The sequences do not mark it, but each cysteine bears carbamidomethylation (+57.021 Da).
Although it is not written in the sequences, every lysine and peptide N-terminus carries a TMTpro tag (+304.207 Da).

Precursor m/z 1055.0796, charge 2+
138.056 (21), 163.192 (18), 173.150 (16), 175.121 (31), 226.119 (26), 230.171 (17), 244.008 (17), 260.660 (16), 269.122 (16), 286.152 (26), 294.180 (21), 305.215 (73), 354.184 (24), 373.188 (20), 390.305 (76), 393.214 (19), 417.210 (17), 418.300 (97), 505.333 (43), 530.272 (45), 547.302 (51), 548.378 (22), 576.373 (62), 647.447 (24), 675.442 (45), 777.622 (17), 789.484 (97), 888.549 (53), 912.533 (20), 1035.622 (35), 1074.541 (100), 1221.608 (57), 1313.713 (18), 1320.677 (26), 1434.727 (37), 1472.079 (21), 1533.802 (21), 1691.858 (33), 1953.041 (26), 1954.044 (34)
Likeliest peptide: ISAVNVFPSNTQPFQR
Estimated probability: 99%
Also possible: -
Monoisotopic mass: 2108.1339 Da
Mass error: +5.1 ppm
Explained intensity: 76%
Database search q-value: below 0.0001
Species: Mus musculus
Measured neutral mass: 2108.145 Da
Explained peaks:
175.121 y1
226.119 QP internal
286.152 y2-NH3
305.215 tag ion
373.188 QPF internal
390.305 a1
418.300 b1
505.333 b2
530.272 y4-NH3
547.302 y4
548.378 a3
576.373 b3
647.447 a4
675.442 b4
789.484 b5
888.549 b6
1035.622 b7
1074.541 y9
1221.608 y10
1320.677 y11
1434.727 y12
1533.802 y13
1691.858 y15

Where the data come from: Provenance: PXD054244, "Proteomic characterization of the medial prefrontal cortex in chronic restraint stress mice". The sample material stems from Mus musculus. Sample conditions: material: medial prefrontal cortex. Cleaved with trypsin. Mass spectrometer used: Orbitrap Fusion Lumos.